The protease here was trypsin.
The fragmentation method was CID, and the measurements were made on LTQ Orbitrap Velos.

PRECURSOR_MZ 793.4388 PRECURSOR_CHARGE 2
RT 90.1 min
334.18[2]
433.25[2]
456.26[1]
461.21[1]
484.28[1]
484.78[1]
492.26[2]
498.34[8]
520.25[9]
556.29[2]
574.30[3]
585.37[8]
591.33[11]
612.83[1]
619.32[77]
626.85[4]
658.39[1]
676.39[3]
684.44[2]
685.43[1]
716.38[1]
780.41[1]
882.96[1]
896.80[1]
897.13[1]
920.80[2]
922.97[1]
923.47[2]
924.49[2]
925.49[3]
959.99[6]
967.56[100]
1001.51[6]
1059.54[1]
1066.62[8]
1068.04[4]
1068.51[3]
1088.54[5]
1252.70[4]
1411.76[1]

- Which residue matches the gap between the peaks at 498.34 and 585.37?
  A difference of 87.03 is observed; it matches serine (S), residue mass 87.03.

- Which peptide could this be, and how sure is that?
  AYVWVPADVSPLIR (prob. 99%)

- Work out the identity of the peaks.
    334.18 b_3
  484.28 y_9++
  484.78 y_9++ 13C
  492.26 a_4
  498.34 y_4
  520.25 b_4
  585.37 y_5
  591.33 a_5
  619.32 b_5
  626.85 y_11++
  676.39 y_12++
  684.44 y_6
  716.38 b_6
  967.56 y_9
  1001.51 b_9
  1066.62 y_10
  1088.54 b_10
  1252.70 y_11
  1411.76 b_13

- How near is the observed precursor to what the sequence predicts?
  We calculate m/z 793.4405, so the error is -2.1 ppm.